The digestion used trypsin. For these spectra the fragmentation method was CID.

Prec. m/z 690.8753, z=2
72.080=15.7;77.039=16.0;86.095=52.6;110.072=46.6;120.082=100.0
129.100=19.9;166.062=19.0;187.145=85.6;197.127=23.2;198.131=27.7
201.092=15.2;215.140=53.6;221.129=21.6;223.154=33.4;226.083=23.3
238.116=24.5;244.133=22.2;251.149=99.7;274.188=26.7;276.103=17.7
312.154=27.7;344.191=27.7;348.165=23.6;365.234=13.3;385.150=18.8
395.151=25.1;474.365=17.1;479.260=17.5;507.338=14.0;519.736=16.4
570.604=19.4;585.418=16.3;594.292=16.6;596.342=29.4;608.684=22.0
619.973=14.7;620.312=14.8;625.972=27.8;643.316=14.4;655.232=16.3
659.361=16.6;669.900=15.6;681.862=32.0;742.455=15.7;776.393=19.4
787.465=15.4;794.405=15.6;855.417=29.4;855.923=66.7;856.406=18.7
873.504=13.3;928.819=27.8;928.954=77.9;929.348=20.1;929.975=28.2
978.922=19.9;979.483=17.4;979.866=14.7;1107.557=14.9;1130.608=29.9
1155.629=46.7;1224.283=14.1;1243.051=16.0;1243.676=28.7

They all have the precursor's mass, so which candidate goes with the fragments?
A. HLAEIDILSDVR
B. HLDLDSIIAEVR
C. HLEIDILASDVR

B = HLDLDSIIAEVR.

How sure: near certain, 99%
Interpreted peaks:
- 274.188: y2
- 787.465: y7
- 1130.608: y10
- 1243.676: y11
- 251.149: b2
- 479.260: b4
- 594.292: b5
- 794.405: b7
- 1107.557: b10
- 348.165: b3-H2O
- 776.393: b7-H2O
- 223.154: a2
- 681.862: p-H2O++
- 72.080: imm(V)
- 86.095: imm(L/I)
- 110.072: imm(H)